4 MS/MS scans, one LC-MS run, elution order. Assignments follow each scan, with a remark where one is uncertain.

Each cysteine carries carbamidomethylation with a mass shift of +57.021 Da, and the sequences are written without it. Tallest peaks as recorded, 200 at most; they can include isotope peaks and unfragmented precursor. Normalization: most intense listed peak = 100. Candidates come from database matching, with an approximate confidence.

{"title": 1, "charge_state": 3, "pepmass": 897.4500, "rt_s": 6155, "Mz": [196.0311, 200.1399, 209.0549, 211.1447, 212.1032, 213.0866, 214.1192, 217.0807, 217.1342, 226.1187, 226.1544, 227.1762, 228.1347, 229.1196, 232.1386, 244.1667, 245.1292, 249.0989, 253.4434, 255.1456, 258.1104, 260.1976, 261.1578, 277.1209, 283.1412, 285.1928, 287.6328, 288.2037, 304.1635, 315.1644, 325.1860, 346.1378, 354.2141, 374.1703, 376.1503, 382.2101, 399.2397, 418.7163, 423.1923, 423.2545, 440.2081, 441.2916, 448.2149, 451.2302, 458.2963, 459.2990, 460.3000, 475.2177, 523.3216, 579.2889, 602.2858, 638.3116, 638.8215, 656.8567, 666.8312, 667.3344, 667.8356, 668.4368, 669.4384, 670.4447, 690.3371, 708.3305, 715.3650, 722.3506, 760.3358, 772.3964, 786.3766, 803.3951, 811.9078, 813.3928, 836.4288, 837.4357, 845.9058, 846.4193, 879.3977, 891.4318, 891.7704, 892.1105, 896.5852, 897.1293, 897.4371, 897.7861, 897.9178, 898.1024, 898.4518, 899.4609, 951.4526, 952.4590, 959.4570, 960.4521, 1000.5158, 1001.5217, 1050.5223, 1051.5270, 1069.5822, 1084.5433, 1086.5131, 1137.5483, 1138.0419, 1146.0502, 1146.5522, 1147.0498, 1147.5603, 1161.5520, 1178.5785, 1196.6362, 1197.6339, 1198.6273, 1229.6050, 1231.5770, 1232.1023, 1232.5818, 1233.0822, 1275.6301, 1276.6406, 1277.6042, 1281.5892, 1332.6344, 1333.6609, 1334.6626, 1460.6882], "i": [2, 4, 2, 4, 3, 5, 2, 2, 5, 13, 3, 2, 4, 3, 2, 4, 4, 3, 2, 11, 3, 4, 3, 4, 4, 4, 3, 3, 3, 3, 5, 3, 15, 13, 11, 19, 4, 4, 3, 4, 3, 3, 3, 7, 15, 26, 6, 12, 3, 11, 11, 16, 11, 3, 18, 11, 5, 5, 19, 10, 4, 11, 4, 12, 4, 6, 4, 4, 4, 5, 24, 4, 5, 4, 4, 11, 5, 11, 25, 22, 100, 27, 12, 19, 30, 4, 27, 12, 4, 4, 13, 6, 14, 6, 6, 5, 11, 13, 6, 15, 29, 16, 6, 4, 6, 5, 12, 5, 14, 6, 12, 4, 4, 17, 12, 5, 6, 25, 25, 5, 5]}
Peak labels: 304.16: y2; 451.23: y3; 226.12: y3(2+); 579.29: y4; 708.33: y5; 836.43: y6; 418.72: y6(2+); 951.45: y7; 1050.52: y8; 1178.58: y9; 1275.63: y10; 638.31: y10(2+); 1332.63: y11; 666.83: y11(2+); 1460.69: y12; 959.46: y16(2+); 1146.05: y19(2+); 1231.58: y21(2+); 285.19: b3; 399.24: b4; 772.40: b7; 1000.52: b9; 1229.61: b11; 1161.55: y9-NH3; 722.35: y12-NH3(2+); 786.38: y13-NH3(2+); 1137.55: y19-NH3(2+); 211.14: b2-NH3; 382.21: b4-NH3; 1084.54: b10-NH3; 811.91: b15-NH3(2+); 891.43: prec-NH3(3+); 200.14: internal-QV-CO; 212.10: internal-NP; 217.08: internal-DT; 217.13: internal-PF-CO; 228.13: internal-QV; 229.12: internal-LD; 245.13: internal-PF; 258.11: internal-EQ; 283.14: internal-QGP; 325.19: internal-PQV; 374.17: internal-PFE; 602.29: internal-PFELD; 667.33: y11(2+) 13C; 667.84: y11(2+) 13C2; 837.44: y6 13C; 891.77: prec-NH3(3+) 13C; 892.11: prec-NH3(3+) 13C2; 952.46: y7 13C; 1001.52: b9 13C; 1051.53: y8 13C; 1138.04: y19-NH3(2+) 13C; 1146.55: y19(2+) 13C; 1147.05: y19(2+) 13C2; 1147.56: y19(2+) 13C3; 1276.64: y10 13C
Putative IDs:
- KVGNPFELDTQQGPQVDKEQFER selected as M+1 (strong)
Elemental formula: C117H181N33O40; Share of listed intensity explained: 47%; Stretches of unproven order: K1-V2, P5-E7, L8-D9, T10-Q11, E22-R23

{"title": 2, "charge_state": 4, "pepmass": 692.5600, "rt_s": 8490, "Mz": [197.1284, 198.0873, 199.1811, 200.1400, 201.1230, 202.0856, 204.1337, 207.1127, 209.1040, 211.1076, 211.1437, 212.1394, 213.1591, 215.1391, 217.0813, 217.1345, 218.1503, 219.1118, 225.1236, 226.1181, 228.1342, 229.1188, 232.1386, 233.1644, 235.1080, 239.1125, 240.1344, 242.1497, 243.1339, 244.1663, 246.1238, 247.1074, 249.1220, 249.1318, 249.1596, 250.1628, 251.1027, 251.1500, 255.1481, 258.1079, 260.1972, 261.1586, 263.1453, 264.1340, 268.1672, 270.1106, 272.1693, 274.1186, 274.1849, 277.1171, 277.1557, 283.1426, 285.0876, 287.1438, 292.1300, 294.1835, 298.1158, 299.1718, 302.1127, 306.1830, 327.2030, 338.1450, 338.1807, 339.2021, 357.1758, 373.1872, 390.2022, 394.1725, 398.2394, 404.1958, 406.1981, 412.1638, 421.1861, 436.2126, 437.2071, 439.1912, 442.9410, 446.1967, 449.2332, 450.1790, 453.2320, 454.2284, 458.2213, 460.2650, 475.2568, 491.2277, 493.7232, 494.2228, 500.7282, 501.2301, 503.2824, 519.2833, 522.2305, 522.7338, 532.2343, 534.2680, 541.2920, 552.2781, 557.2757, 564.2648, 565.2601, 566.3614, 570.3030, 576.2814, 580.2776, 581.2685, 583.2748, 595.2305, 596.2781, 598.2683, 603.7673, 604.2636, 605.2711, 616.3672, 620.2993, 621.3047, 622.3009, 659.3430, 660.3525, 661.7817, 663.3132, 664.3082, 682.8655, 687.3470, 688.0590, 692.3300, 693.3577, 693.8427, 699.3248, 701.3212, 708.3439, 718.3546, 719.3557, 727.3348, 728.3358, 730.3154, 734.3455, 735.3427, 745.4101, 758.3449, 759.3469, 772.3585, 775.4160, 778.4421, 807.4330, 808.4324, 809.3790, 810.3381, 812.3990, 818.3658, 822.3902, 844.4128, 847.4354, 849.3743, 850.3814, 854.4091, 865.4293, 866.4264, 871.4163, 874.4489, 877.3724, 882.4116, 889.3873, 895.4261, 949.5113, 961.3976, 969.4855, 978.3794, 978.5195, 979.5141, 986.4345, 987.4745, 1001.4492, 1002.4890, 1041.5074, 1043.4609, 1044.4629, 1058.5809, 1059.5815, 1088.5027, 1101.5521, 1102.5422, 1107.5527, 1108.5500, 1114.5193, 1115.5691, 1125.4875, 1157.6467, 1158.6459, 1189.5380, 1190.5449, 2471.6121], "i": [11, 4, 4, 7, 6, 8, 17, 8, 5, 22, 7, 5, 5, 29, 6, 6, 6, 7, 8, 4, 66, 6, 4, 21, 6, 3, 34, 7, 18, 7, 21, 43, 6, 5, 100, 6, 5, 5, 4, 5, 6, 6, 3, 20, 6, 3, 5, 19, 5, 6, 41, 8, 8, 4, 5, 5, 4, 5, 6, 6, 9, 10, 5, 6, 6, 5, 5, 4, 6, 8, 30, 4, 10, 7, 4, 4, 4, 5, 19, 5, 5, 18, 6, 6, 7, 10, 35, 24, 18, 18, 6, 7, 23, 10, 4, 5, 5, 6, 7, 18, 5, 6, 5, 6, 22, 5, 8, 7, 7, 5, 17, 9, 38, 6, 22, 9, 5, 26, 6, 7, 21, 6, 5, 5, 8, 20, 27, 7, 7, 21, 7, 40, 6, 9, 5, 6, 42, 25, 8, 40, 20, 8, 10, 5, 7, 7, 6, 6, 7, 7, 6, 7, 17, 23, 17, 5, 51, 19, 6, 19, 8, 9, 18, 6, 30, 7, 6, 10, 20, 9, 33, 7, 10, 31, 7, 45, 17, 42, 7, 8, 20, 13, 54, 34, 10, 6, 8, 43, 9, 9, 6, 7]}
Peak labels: 204.13: y2; 449.23: y5; 225.12: y5(2+); 564.26: y6; 701.32: y7; 758.34: y8; 889.39: y9; 986.43: y10; 493.72: y10(2+); 1043.46: y11; 522.23: y11(2+); 603.77: y12(2+); 292.13: b2; 439.19: b3; 552.28: b4; 274.12: b2-H2O; 421.19: b3-H2O; 534.27: b4-H2O; 663.31: b5-H2O; 664.31: b5-NH3; 734.35: b6-H2O; 871.42: b7-H2O; 436.21: b7-H2O(2+); 1001.45: b8-NH3; 500.73: b8-H2O(2+); 501.23: b8-NH3(2+); 1114.52: b9-NH3; 557.28: b9-H2O(2+); 772.36: b12-NH3(2+); 264.13: a2; 688.06: prec-NH3(4+); 338.15: internal-EAH; 390.20: internal-FIE; 595.23: internal-PMGHDG; 494.22: y10(2+) 13C; 522.73: y11(2+) 13C; 604.26: y12(2+) 13C; 735.34: b6-H2O 13C; 759.35: y8 13C; 1044.46: y11 13C
Putative IDs:
- QYFIEAHEIQWDYGPMGHDGSTGK selected as M+1 (weak)
- QYFIEAHEIQ[Deamidated]WDYGPMGHDGSTGK (weak)
Either deamidation, or the instrument picked a heavier isotope.

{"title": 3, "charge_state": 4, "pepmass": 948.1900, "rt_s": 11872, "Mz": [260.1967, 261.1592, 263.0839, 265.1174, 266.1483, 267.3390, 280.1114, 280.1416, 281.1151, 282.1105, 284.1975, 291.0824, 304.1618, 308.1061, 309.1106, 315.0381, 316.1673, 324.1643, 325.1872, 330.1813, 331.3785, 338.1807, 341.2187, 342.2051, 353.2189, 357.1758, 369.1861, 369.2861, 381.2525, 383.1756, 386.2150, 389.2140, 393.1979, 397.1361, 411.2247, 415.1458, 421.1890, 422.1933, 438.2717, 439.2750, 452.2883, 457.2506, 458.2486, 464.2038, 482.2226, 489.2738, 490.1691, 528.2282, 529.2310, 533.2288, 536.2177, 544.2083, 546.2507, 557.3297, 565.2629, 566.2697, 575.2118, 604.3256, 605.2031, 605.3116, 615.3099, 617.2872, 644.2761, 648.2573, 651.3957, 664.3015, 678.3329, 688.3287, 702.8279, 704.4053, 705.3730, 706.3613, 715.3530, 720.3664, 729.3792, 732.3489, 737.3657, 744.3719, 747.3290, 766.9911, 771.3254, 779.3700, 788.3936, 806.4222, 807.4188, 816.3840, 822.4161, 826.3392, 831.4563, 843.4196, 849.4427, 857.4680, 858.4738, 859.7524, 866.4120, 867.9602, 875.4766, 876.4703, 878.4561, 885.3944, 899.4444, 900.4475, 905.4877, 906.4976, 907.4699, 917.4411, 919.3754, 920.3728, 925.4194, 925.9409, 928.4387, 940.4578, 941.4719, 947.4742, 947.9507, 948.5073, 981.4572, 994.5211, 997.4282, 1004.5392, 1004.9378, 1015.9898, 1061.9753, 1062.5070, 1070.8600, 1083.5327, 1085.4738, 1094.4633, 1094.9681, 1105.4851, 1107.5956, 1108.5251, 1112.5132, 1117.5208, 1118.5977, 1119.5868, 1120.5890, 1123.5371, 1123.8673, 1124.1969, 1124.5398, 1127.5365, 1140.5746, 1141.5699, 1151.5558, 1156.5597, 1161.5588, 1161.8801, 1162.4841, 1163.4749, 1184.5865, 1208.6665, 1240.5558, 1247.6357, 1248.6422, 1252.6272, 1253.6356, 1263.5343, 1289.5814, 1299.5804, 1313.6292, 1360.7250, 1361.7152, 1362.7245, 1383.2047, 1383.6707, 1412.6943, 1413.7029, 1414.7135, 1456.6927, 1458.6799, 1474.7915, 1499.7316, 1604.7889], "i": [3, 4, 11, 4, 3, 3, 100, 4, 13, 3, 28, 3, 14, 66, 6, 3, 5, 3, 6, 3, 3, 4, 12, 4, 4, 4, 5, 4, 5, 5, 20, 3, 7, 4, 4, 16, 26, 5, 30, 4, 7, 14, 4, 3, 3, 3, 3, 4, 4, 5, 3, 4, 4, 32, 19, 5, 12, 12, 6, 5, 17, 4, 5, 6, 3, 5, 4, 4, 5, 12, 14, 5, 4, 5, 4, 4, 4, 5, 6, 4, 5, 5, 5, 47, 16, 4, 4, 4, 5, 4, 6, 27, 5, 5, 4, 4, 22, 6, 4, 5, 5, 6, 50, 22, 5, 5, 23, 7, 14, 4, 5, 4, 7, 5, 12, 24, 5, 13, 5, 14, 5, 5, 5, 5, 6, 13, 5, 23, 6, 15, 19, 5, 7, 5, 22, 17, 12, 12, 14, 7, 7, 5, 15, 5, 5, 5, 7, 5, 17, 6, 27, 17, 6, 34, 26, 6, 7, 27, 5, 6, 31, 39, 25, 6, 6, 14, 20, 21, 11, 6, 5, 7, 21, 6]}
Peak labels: 386.22: y3; 457.25: y4; 604.33: y5; 705.37: y6; 806.42: y7; 905.49: y8; 1004.54: y9; 1118.60: y10; 1247.64: y11; 1360.73: y12; 849.44: y15(2+); 1119.59: y20(2+); 1252.63: y22(2+); 1604.79: y28(2+); 1123.54: y29(3+); 308.11: b2; 421.19: b3; 369.19: y3-NH3; 788.39: y7-H2O; 615.31: y11-H2O(2+); 280.11: a2; 393.20: a3; 316.17: internal-FAP; 325.19: internal-LNP; 338.18: internal-SHL; 357.18: internal-IEN; 490.17: internal-CNSQ; 281.12: a2 13C; 309.11: b2 13C; 422.19: b3 13C; 807.42: y7 13C; 906.50: y8 13C; 1123.87: y29(3+) 13C; 1124.20: y29(3+) 13C2; 1124.54: y29(3+) 13C3; 1248.64: y11 13C
Putative IDs:
- CFICNSQDPYHETLNPDSHLIENVVTTFAPNR selected as M+1 (weak)
- CFICN[Deamidated]SQDPYHETLNPDSHLIENVVTTFAPNR (very weak)
- CFICNSQ[Deamidated]DPYHETLNPDSHLIENVVTTFAPNR (very weak)
- CFICNSQDPYHETLN[Deamidated]PDSHLIENVVTTFAPNR (very weak)

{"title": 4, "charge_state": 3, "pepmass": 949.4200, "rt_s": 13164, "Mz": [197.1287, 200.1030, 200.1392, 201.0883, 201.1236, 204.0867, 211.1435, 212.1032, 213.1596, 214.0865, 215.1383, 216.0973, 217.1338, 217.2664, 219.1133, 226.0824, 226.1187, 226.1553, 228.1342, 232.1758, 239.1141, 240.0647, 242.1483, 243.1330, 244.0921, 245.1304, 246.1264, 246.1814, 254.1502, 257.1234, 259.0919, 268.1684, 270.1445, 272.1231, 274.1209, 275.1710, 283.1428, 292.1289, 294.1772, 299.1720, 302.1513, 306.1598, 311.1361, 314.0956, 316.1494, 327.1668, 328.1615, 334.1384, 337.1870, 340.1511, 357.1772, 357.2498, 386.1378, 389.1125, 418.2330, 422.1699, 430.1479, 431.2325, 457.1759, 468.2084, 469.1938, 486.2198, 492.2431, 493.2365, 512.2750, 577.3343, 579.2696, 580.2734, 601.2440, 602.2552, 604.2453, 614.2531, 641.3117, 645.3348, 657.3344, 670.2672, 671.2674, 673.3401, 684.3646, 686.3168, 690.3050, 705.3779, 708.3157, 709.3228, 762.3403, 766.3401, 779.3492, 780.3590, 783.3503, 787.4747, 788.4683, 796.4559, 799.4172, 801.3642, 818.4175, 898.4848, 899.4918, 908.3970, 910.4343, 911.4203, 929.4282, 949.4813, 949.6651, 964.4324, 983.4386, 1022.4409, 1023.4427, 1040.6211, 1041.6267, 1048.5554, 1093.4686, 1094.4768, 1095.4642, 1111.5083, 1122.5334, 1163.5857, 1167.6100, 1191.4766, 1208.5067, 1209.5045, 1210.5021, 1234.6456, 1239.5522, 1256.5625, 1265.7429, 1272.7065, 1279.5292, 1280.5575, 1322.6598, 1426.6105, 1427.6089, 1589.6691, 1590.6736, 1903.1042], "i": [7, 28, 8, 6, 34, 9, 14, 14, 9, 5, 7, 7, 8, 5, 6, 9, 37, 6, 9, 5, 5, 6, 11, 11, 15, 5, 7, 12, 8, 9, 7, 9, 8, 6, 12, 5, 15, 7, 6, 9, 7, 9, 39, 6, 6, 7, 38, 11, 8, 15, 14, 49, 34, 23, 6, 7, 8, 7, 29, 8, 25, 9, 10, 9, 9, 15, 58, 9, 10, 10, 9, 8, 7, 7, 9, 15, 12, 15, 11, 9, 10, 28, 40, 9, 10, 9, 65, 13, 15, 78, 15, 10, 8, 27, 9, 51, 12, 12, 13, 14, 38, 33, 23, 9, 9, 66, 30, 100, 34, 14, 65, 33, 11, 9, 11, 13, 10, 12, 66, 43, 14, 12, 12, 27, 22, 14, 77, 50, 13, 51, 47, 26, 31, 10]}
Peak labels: 306.16: y2; 492.24: y3; 579.27: y4; 708.32: y5; 779.35: y6; 908.40: y7; 1022.44: y8; 1093.47: y9; 1208.51: y10; 1279.53: y11; 1426.61: y12; 1589.67: y13; 244.09: b2; 357.18: b3; 486.22: b4; 601.24: b5; 801.36: b7; 929.43: b8; 1256.56: b11; 690.31: y5-H2O; 1191.48: y10-NH3; 226.08: b2-H2O; 340.15: b3-NH3; 468.21: b4-H2O; 469.19: b4-NH3; 670.27: b6-H2O; 783.35: b7-H2O; 911.42: b8-H2O; 983.44: b9-NH3; 1111.51: b10-NH3; 1239.55: b11-NH3; 216.10: a2; 200.10: internal-QA; 201.09: internal-EA; 201.12: internal-SL; 215.14: internal-LE-CO; 219.11: internal-FA; 242.15: internal-LQ; 243.13: internal-LE; 257.12: internal-QQ; 274.12: internal-SW; 292.13: internal-QY; 316.15: internal-DSL; 328.16: internal-QAQ; 334.14: internal-FAD; 580.27: y4 13C; 671.27: b6-H2O 13C; 709.32: y5 13C; 780.36: y6 13C; 1023.44: y8 13C; 1094.48: y9 13C; 1209.50: y10 13C; 1210.50: y10 13C2; 1427.61: y12 13C; 1590.67: y13 13C
Putative IDs:
- QDLEDSLQAQQYFADANEAESWMR selected as M+1 (strong)
Elemental formula: C121H177N33O45S; Share of listed intensity explained: 51%; Stretches of unproven order: Q1-D2, S6-L7, A9-Q11, M23-R24

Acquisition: The sample material stems from Homo sapiens. Colon mucosa biopsies from ulcerative colitis patients (non-inflamed tissue) and healthy controls were profiled by label-free proteomics to study the host-microbial interacting surface. Ten patients and ten controls were sampled, and each biopsy was analysed in technical triplicate in one batch. Experimental condition: material: colon mucosa biopsy (sigmoid); clinical group: ulcerative colitis (non-inflamed tissue); method: nanoLC C18, Q Exactive Plus, positive DDA, label-free. Proteolytic enzyme: trypsin. Peptide fragmentation: HCD.